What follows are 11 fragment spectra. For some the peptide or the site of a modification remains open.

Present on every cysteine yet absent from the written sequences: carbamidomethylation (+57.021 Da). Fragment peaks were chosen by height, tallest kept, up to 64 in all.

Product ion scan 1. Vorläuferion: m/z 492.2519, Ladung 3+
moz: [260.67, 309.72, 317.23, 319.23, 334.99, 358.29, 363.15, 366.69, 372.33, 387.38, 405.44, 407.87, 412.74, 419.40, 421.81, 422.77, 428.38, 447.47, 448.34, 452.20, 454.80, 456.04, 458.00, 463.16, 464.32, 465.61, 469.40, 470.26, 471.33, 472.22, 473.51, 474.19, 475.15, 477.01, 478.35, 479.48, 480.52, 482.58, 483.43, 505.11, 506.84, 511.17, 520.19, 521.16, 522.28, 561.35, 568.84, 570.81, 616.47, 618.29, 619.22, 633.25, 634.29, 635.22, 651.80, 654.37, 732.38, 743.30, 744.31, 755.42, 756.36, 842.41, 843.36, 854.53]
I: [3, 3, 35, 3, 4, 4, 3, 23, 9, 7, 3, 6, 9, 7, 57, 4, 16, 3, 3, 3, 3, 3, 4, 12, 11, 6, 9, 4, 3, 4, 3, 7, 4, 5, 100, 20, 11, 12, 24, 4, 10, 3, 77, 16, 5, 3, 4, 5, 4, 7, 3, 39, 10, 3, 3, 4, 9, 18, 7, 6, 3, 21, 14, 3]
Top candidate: VREGDSVVIGQCR [strong, 90%]
Modifications: only the fixed ones
Elemental formula: C59H103N21O21S
Monoisotopic mass: 1473.7358 Da
Precursor error: -1.3 ppm
Share of listed intensity explained: 66%
Source protein: Small ribosomal subunit protein uS17 N-terminal domain-containing protein (CHLRE_12g514500v5, A8JHC3)
Residues the ladder does not order: V1-V7, C12-R13
Fragment assignments:
463.16 → y3+ +QCR
520.19 → y4+ +G
633.25 → y5+ +I
732.38 → y6+ +V
366.69 → y6++
743.30 → b7+
372.33 → b7++
842.41 → b8+ +V
421.81 → b8++
478.35 → b9++ +I
506.84 → b10++ +G
570.81 → b11++ +Q
412.74 → b8-H2O++
469.40 → b9-H2O++
317.23 → y5++ or y2-H2O+
521.16 → y4+ iso1
634.29 → y5+ iso1
744.31 → b7+ iso1
843.36 → b8+ iso1

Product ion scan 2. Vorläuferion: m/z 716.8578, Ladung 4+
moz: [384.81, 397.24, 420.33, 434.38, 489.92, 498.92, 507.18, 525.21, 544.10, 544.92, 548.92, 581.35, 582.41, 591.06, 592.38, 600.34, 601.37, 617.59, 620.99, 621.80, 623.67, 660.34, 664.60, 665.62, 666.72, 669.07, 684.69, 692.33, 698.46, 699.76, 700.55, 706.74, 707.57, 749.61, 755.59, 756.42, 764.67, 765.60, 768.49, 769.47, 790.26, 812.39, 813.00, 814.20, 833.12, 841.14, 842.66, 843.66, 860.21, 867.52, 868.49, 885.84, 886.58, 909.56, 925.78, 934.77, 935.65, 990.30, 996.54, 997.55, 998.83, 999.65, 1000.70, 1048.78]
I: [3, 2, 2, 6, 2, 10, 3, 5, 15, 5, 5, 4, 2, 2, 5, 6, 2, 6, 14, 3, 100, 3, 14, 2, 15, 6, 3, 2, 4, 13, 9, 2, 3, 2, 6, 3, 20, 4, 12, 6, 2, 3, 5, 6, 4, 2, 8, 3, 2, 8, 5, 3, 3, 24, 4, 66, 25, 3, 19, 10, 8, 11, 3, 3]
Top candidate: SAKPSEPAVEPSGVEASGSGEAPAEAAKPR isolated at M+1 [very strong, 99%]
Modifications: none
Elemental formula: C120H195N35O46
Monoisotopic mass: 2862.3995 Da
Share of listed intensity explained: 61%
Source protein: Uncharacterized protein (CHLRE_03g149851v5, A0A2K3DVL6)
Residues the ladder does not order: S1-E6, P7-A8, P11-S12, E15-A16, G18-R30
Fragment assignments:
620.99 → y13++
664.60 → y14++ +S
764.67 → y16++ +EA
814.20 → y17++ +V
842.66 → y18++ +G
934.77 → y20++ +PS
623.67 → y20+++
998.83 → y21++ +E
666.72 → y21+++
1048.78 → y22++ +V
600.34 → b6+
768.49 → b8+ +PA
867.52 → b9+ +V
996.54 → b10+ +E
498.92 → b10++
699.76 → y15++ or y22+++
601.37 → b6+ iso1
769.47 → b8+ iso1
868.49 → b9+ iso1
997.55 → b10+ iso1

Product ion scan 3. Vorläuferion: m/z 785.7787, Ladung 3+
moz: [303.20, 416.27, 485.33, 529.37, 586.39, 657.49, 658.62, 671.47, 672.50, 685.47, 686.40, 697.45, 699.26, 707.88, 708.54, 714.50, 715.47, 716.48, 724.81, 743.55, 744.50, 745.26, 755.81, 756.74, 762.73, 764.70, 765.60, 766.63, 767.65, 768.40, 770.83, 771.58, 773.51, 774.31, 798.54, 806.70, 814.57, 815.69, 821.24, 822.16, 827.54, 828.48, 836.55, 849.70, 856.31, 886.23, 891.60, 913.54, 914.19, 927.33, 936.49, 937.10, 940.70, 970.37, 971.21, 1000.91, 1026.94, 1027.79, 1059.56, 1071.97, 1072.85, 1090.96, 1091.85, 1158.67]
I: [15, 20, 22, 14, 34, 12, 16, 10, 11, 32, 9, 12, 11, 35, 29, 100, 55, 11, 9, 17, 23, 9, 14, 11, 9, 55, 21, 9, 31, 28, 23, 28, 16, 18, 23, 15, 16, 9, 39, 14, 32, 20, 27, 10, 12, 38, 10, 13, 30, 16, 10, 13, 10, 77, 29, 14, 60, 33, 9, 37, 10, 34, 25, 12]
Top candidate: LVAAFAAVAGDKNGELLGQLLQR isolated at M+1 [weak, 60%]; LVAAFAAVAGDKN[Deamidated]GELLGQLLQR [weak, 40%]
Source protein: TRUD domain-containing protein (CHLRE_01g007651v5, A0A2K3E560)
Fragment assignments, assuming the first:
303.20 → y2+ +QR
416.27 → y3+ +L
529.37 → y4+ +L
657.49 → y5+ +Q
714.50 → y6+ +G
827.54 → y7+ +L
940.70 → y8+ +L
770.83 → y14++
806.70 → y15++ +A
856.31 → y16++ +V
891.60 → y17++ +A
927.33 → y18++ +A
1000.91 → y19++ +F
1071.97 → y21++ +AA
743.55 → b8+
814.57 → b9+ +A
707.88 → b15++
764.70 → b16++ +L
821.24 → b17++ +L
849.70 → b18++ +G
913.54 → b19++ +Q
970.37 → b20++ +L
1026.94 → b21++ +L
1090.96 → b22++ +Q
697.45 → y6-NH3+
715.47 → y6+ iso1
815.69 → b9+ iso1
828.48 → y7+ iso1

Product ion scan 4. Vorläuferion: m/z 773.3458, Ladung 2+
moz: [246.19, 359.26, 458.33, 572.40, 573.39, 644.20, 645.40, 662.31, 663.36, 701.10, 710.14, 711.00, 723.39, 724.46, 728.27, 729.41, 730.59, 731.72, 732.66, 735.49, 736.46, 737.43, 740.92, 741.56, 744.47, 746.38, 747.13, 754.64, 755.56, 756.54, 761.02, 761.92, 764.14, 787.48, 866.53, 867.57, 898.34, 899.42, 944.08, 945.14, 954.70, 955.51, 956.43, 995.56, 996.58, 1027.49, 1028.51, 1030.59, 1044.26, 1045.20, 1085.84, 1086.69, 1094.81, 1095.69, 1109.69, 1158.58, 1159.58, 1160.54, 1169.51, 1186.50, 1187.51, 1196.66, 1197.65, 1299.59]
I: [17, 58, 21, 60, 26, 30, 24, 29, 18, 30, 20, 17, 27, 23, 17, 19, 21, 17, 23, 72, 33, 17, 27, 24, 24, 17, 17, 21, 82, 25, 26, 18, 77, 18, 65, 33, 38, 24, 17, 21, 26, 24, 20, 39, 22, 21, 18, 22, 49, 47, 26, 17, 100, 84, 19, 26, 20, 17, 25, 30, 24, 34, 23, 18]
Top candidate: SGGM[Oxidation]SNEMYNVLAR isolated at M+1 [very strong, 99%]
Modifications: oxidation on M4
Elemental formula: C62H101N19O23S2
Monoisotopic mass: 1543.6759 Da
Share of listed intensity explained: 40%
Source protein: ATP citrate synthase (CHLRE_02g088600v5, A0A2K3E135)
Residues the ladder does not order: G3-M4, A13-R14
Fragment assignments:
246.19 → y2+ +AR
359.26 → y3+ +L
458.33 → y4+ +V
572.40 → y5+ +N
735.49 → y6+ +Y
866.53 → y7+ +M
995.56 → y8+ +E
1109.69 → y9+ +N
1196.66 → y10+ +S
701.10 → y12++ +GM[Oxidation]
729.41 → y13++ +G
1186.50 → b11+
1299.59 → b12+ +L
662.31 → b7-NH3+
1169.51 → b11-NH3+
764.14 → prec-H2O++
573.39 → y5+ iso1
736.46 → y6+ iso1
867.57 → y7+ iso1
996.58 → y8+ iso1
1187.51 → b11+ iso1
1197.65 → y10+ iso1

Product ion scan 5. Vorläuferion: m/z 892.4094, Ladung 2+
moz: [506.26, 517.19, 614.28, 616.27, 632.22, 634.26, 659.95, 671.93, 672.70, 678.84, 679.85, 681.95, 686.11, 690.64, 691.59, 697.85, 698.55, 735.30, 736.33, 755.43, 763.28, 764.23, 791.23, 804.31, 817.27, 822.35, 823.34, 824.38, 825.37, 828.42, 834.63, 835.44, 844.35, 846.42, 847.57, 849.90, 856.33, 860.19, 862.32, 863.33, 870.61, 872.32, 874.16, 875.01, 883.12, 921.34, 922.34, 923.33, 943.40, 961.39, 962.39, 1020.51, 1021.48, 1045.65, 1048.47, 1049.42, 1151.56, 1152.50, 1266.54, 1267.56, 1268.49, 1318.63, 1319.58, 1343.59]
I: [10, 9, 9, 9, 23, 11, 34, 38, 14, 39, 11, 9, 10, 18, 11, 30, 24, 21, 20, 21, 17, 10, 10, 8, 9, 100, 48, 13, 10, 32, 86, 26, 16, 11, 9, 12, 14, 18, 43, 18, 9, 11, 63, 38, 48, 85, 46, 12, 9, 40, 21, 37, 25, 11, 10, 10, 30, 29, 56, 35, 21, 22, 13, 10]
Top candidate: DSADKDMVVSTQTEEK isolated at M+1 [very strong, 99%]
Modifications: none
Elemental formula: C71H119N19O32S
Monoisotopic mass: 1781.7989 Da
Share of listed intensity explained: 59%
Source protein: Uncharacterized protein (CHLRE_07g352850v5, A8IUC3)
Residues the ladder does not order: S2-A3, T13-K16
Fragment assignments:
506.26 → y4+
634.26 → y5+ +Q
735.30 → y6+ +T
822.35 → y7+ +S
921.34 → y8+ +V
1020.51 → y9+ +V
1151.56 → y10+ +M
1266.54 → y11+ +D
697.85 → y12++ +K
755.43 → y13++ +D
834.63 → y15++ +SA
517.19 → b5+
632.22 → b6+ +D
763.28 → b7+ +M
862.32 → b8+ +V
961.39 → b9+ +V
1048.47 → b10+ +S
616.27 → y5-H2O+
804.31 → y7-H2O+
614.28 → b6-H2O+
844.35 → b8-H2O+
943.40 → b9-H2O+
883.12 → prec-H2O++
764.23 → b7+ iso1
823.34 → y7+ iso1
863.33 → b8+ iso1
922.34 → y8+ iso1
962.39 → b9+ iso1
1021.48 → y9+ iso1
1267.56 → y11+ iso1

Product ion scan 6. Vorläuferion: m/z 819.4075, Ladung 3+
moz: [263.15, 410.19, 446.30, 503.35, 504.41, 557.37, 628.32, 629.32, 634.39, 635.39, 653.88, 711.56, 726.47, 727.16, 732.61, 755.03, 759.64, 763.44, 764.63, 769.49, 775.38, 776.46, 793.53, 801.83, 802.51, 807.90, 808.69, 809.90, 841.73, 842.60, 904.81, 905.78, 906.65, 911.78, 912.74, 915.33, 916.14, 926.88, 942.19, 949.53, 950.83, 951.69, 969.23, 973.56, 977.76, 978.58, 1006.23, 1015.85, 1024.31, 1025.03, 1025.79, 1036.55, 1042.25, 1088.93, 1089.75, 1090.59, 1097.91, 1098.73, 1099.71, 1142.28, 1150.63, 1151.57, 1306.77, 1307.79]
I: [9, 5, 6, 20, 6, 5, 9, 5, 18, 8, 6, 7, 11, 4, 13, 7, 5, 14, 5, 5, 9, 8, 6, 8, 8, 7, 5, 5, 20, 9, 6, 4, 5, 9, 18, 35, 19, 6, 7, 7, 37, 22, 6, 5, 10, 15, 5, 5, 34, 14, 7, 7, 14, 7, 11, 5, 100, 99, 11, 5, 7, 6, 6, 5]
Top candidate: YVFFAFPHIAINSEGEMGALSR [very strong, 99%]
Modifications: none
Elemental formula: C114H166N28O31S
Monoisotopic mass: 2455.1995 Da
Precursor error: +0.5 ppm
Share of listed intensity explained: 51%
Residues the ladder does not order: Y1-V2, P7-I11, E14-G15, A19-R22
Fragment assignments:
446.30 → y4+
503.35 → y5+ +G
634.39 → y6+ +M
763.44 → y7+ +E
949.53 → y9+ +EG
1036.55 → y10+ +S
1150.63 → y11+ +N
841.73 → y16++
915.33 → y17++ +F
950.83 → y18++ +A
1024.31 → y19++ +F
263.15 → b2+ +YV
410.19 → b3+ +F
557.37 → b4+ +F
628.32 → b5+ +A
775.38 → b6+ +F
1306.77 → b11+
653.88 → b11++
911.78 → b16++
977.76 → b17++ +M
1006.23 → b18++ +G
802.51 → y8-H2O+
1097.91 → y20++ or b20++
504.41 → y5+ iso1
635.39 → y6+ iso1
764.63 → y7+ iso1
1151.57 → y11+ iso1
1307.79 → b11+ iso1

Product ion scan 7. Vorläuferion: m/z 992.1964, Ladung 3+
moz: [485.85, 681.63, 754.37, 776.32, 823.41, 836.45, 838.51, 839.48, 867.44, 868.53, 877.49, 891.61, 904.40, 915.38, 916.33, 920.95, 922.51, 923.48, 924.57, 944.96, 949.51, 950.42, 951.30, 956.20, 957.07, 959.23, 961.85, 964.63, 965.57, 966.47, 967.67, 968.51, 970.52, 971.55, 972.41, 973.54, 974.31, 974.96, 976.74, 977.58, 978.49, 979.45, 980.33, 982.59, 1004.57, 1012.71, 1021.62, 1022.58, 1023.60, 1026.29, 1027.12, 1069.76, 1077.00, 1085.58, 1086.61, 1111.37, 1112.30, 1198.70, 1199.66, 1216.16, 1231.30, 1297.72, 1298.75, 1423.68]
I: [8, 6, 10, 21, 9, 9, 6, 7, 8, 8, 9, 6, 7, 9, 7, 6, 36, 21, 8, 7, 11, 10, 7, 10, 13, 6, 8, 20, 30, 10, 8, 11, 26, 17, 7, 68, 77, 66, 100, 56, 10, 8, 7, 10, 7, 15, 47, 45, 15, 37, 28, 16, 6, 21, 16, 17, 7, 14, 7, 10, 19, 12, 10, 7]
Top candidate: VVWGAPAAAVVPCGSPGVVLDPGSAAADILR isolated at M+2 [strong, 90%]
Modifications: only the fixed ones
Elemental formula: C133H214N36O39S
Monoisotopic mass: 2971.5590 Da
Share of listed intensity explained: 37%
Source protein: PKD/Chitinase domain-containing protein (CHLRE_09g396750v5, A0A2K3DD47)
Residues the ladder does not order: V1-A8, P12-S15, P16-V18, P22-R31
Fragment assignments:
970.52 → y10+
485.85 → y10++
1085.58 → y11+ +D
1198.70 → y12+ +L
1297.72 → y13+ +V
776.32 → y16++ +PGV
976.74 → y20++
1026.29 → y21++ +V
1111.37 → y23++ +AV
823.41 → b9+
922.51 → b10+ +V
1021.62 → b11+ +V
838.51 → b18++
923.48 → b10+ iso1
971.55 → y10+ iso1
1086.61 → y11+ iso1
1199.66 → y12+ iso1
1298.75 → y13+ iso1

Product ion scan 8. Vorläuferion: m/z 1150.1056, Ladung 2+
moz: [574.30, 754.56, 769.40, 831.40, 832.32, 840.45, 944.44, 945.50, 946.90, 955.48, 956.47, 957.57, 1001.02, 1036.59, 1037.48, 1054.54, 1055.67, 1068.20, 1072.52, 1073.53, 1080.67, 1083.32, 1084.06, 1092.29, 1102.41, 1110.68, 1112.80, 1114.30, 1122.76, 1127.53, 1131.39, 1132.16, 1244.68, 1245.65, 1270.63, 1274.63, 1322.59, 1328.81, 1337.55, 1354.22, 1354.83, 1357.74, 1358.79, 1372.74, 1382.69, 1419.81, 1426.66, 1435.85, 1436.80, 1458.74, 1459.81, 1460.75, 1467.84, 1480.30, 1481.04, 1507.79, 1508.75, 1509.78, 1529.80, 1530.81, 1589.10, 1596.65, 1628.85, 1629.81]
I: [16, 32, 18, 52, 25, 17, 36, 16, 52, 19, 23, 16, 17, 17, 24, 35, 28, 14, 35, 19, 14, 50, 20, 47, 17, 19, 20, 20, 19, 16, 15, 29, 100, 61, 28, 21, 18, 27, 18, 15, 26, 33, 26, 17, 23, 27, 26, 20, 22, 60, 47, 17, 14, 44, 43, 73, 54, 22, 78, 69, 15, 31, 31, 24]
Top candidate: DKLNAQVATLTAQLGAEQEAAR isolated at M+1 [strong, 90%]
Modifications: none
Elemental formula: C96H164N30O35
Monoisotopic mass: 2297.1975 Da
Share of listed intensity explained: 56%
Source protein: Uncharacterized protein (CHLRE_06g255100v5, A0A2K3DMB8)
Residues the ladder does not order: K2-Q6, T11-A12, G15-E17, Q18-R22
Fragment assignments:
574.30 → y5+
831.40 → y8+ +GAE
944.44 → y9+ +L
1072.52 → y10+ +Q
1244.68 → y12+ +TA
1357.74 → y13+ +L
1458.74 → y14+ +T
1529.80 → y15+ +A
1628.85 → y16+ +V
1092.29 → y21++
769.40 → b7+
840.45 → b8+ +A
1054.54 → b10+ +TL
1354.83 → b13+ +TAQ
1467.84 → b14+ +L
1036.59 → b10-H2O+
1037.48 → b10-NH3+
1507.79 → b15-NH3+
832.32 → y8+ iso1
945.50 → y9+ iso1
1055.67 → b10+ iso1
1073.53 → y10+ iso1
1245.65 → y12+ iso1
1358.79 → y13+ iso1
1459.81 → y14+ iso1
1508.75 → b15-NH3+ iso1
1530.81 → y15+ iso1
1629.81 → y16+ iso1

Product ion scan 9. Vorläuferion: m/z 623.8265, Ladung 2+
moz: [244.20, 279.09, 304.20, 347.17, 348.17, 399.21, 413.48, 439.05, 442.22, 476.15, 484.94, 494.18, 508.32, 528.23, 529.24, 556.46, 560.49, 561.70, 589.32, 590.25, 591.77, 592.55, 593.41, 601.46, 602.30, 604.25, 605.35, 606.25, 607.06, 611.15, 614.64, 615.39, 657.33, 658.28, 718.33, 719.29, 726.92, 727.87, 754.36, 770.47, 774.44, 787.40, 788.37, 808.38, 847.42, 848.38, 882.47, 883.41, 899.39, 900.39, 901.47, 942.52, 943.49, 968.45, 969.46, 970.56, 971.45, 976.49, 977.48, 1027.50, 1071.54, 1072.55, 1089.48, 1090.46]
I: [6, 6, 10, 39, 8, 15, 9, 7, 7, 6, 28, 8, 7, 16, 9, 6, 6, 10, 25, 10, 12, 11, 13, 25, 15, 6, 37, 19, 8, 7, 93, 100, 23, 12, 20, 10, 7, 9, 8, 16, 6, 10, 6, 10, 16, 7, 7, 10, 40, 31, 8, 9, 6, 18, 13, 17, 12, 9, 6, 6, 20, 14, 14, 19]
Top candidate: RLEEELEATR isolated at M+1 [very strong, 99%]
Modifications: none
Elemental formula: C51H88N16O20
Monoisotopic mass: 1244.6361 Da
Share of listed intensity explained: 45%
Source protein: Epidermal growth factor receptor substrate 15 (CHLRE_06g304800v5, A0A2K3DR92)
Residues the ladder does not order: none
Fragment assignments:
347.17 → y3+ +ATR
476.15 → y4+ +E
589.32 → y5+ +L
718.33 → y6+ +E
847.42 → y7+ +E
976.49 → y8+ +E
1089.48 → y9+ +L
399.21 → b3+ +RLE
528.23 → b4+ +E
657.33 → b5+ +E
770.47 → b6+ +L
899.39 → b7+ +E
970.56 → b8+ +A
1071.54 → b9+ +T
882.47 → b7-NH3+
942.52 → a8+
614.64 → prec-H2O++
590.25 → y5+ iso1
658.28 → b5+ iso1
719.29 → y6+ iso1
848.38 → y7+ iso1
971.45 → b8+ iso1
977.48 → y8+ iso1
1072.55 → b9+ iso1

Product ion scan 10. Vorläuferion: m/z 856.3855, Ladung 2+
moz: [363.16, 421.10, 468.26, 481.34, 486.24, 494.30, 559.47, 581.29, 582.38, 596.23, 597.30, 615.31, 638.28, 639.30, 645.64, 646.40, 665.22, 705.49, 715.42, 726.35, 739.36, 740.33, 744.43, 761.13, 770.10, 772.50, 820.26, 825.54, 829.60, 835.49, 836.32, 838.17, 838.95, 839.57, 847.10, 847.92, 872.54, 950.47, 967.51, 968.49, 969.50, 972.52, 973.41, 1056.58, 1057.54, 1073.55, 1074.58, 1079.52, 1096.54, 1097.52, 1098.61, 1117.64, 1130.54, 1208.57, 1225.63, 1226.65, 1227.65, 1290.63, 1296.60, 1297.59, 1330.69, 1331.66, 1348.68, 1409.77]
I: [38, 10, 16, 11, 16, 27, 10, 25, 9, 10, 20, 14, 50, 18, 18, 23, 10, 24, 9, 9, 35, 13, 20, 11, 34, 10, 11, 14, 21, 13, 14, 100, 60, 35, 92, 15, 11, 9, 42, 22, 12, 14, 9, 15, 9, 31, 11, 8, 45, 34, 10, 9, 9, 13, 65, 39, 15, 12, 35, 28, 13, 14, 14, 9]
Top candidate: TAELAEENNTGSMSTR isolated at M+1 [very strong, 99%]
Modifications: none
Elemental formula: C66H111N21O30S
Monoisotopic mass: 1709.7526 Da
Share of listed intensity explained: 67%
Source protein: Uncharacterized protein (CHLRE_01g027150v5, A0A2K3E6J0)
Residues the ladder does not order: T1-A2, S14-R16
Fragment assignments:
363.16 → y3+ +STR
494.30 → y4+ +M
581.29 → y5+ +S
638.28 → y6+ +G
739.36 → y7+ +T
967.51 → y9+ +NN
1096.54 → y10+ +E
1225.63 → y11+ +E
1296.60 → y12+ +A
1409.77 → y13+ +L
705.49 → y13++
770.10 → y14++ +E
486.24 → b5+
615.31 → b6+ +E
744.43 → b7+ +E
972.52 → b9+ +NN
1073.55 → b10+ +T
1130.54 → b11+ +G
1348.68 → b13+ +SM
950.47 → y9-NH3+
1079.52 → y10-NH3+
1208.57 → y11-NH3+
468.26 → b5-H2O+
597.30 → b6-H2O+
726.35 → b7-H2O+
1056.58 → b10-NH3+
1330.69 → b13-H2O+
1331.66 → b13-NH3+
847.10 → prec-H2O++
582.38 → y5+ iso1
639.30 → y6+ iso1
740.33 → y7+ iso1
968.49 → y9+ iso1
973.41 → b9+ iso1
1057.54 → b10-NH3+ iso1
1074.58 → b10+ iso1
1097.52 → y10+ iso1
1226.65 → y11+ iso1
1297.59 → y12+ iso1

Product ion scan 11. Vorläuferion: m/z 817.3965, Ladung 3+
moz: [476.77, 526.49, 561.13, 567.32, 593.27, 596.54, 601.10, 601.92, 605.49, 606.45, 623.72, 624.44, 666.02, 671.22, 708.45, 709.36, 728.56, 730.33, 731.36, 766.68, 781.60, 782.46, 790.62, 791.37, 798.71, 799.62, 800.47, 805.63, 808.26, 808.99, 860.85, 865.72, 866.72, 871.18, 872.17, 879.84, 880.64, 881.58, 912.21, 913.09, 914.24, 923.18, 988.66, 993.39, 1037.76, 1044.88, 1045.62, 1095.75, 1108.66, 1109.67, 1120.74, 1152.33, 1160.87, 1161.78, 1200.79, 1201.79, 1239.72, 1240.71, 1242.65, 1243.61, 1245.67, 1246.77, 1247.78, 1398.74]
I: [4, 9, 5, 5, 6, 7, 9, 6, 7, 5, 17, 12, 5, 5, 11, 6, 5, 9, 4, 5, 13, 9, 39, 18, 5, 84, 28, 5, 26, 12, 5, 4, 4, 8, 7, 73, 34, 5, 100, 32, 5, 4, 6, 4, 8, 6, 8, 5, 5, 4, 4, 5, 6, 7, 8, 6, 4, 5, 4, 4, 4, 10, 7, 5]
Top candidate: KGEGAQHPFVSAMDDCLMITIK isolated at M+2 [moderate, 65%]; KGEGAQ[Deamidated]HPFVSAMDDCLMITIK isolated at M+1 [very weak, 5%]
Fragment assignments, assuming the first:
993.39 → y8+
1108.66 → y9+ +D
1239.72 → y10+ +M
871.18 → y15++
708.45 → b7+
526.49 → b10++ +PFV
728.56 → b14++
730.33 → b20+++
709.36 → b7+ iso1
1109.67 → y9+ iso1

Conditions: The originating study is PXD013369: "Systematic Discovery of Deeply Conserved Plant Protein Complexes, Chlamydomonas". The sample analysed here came from Chlamydomonas reinhardtii. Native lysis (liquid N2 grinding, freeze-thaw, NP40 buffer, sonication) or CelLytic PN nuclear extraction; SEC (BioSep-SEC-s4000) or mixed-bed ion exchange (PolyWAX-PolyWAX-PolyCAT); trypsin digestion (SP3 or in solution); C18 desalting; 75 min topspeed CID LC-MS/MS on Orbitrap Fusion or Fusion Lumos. Protease: trypsin. The fragment scans are low resolution (about ±0.5 m/z).